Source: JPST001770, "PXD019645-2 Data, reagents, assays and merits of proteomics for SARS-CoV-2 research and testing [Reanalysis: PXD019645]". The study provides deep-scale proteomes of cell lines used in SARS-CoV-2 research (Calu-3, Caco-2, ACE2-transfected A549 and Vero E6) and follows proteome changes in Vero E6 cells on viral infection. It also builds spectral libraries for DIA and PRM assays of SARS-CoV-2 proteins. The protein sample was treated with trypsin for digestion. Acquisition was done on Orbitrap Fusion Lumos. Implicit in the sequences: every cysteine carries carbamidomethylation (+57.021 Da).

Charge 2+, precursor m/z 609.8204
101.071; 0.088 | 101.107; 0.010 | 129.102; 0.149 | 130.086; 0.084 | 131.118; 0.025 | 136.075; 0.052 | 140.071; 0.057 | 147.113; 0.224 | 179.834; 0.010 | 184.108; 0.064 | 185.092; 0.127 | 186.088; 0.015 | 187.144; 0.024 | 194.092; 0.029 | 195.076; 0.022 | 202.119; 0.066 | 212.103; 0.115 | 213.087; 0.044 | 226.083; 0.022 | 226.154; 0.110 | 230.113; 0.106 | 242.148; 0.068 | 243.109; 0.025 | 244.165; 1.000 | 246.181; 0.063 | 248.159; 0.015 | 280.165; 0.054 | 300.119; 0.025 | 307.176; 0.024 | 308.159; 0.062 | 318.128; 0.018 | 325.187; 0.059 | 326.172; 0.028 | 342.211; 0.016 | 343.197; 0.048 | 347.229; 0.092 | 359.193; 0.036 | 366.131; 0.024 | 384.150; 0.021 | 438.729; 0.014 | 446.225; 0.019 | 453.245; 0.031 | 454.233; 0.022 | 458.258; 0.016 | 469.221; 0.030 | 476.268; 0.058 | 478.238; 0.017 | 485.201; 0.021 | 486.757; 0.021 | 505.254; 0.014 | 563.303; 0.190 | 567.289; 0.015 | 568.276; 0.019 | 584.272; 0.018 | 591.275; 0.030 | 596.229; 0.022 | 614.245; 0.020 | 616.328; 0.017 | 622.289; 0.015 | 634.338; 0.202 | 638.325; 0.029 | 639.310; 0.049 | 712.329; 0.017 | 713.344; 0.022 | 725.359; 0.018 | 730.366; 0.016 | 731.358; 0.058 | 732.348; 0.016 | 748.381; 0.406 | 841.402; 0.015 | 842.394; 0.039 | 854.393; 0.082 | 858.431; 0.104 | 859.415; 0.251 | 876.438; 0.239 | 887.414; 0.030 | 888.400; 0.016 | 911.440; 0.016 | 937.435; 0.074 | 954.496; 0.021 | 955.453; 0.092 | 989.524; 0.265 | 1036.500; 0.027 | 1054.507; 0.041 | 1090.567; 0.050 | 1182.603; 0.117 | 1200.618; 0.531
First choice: QTLQNASETVK (secure, 99%)
Modified residues: none
Monoisotopic mass: 1217.6252 Da
Precursor error: +0.9 ppm
Matched intensity: 55%
Backbone bonds with an ion: 10 of 10
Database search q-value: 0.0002
Precursor neutral mass: 1217.626 Da
Stretches of unproven order: none
Peak assignments:
- a1, 101.071
- imm K, 101.107
- y1-H2O, 129.102
- y1-NH3, 130.086
- y1, 147.113
- int NA, 186.088
- a2, 202.119
- b2-H2O, 212.103
- b2-NH3, 213.087
- b2, 230.113
- int LQ, 242.148
- int QN, 243.109
- y2, 246.181
- int SET-H2O, 300.119
- int SET, 318.128
- b3-H2O, 325.187
- b3-NH3, 326.172
- b3, 343.197
- y3, 347.229
- y8 2+, 438.729
- b4-H2O, 453.245
- b4-NH3, 454.233
- y4-H2O, 458.258
- y4, 476.268
- y9-NH3 2+, 486.757
- y5, 563.303
- b5-H2O, 567.289
- b5-NH3, 568.276
- y6-H2O, 616.328
- y6, 634.338
- b6-H2O, 638.325
- b6-NH3, 639.310
- b7-H2O, 725.359
- y7-H2O, 730.366
- y7-NH3, 731.358
- y7, 748.381
- b8-H2O, 854.393
- y8-H2O, 858.431
- y8-NH3, 859.415
- y8, 876.438
- b9-H2O, 955.453
- y9, 989.524
- b10-H2O, 1054.507
- y10, 1090.567